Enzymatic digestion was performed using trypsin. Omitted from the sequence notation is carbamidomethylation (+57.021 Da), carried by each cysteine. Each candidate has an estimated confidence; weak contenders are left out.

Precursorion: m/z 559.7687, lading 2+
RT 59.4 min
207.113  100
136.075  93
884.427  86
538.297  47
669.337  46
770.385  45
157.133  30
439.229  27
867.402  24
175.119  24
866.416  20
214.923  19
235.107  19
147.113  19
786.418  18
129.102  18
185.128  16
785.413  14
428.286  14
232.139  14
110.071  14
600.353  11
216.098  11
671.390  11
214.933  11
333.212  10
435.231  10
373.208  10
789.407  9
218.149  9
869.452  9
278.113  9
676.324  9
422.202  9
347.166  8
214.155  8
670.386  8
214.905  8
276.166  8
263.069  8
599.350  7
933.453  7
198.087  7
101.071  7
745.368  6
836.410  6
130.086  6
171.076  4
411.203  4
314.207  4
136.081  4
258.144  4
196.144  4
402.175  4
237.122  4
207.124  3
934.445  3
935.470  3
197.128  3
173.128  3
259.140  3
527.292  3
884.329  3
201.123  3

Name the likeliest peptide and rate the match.
AYNTMVYTR
ID confidence: almost certain, 99%

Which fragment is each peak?
| m/z | ion |
|---|---|
| 175.119 | y1 |
| 276.166 | y2 |
| 439.229 | y3 |
| 538.297 | y4 |
| 669.337 | y5 |
| 770.385 | y6 |
| 884.427 | y7 |
| 235.107 | b2 |
| 259.140 | y2-NH3 |
| 422.202 | y3-NH3 |
| 866.416 | y7-H2O |
| 867.402 | y7-NH3 |
| 207.113 | a2 |
| 198.087 | int(NT-H2O) |
| 216.098 | int(NT) |
| 278.113 | int(YN) |
| 136.075 | imm Y |

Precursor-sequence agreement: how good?
That is an error of +0.2 ppm, since the calculated m/z is 559.7686.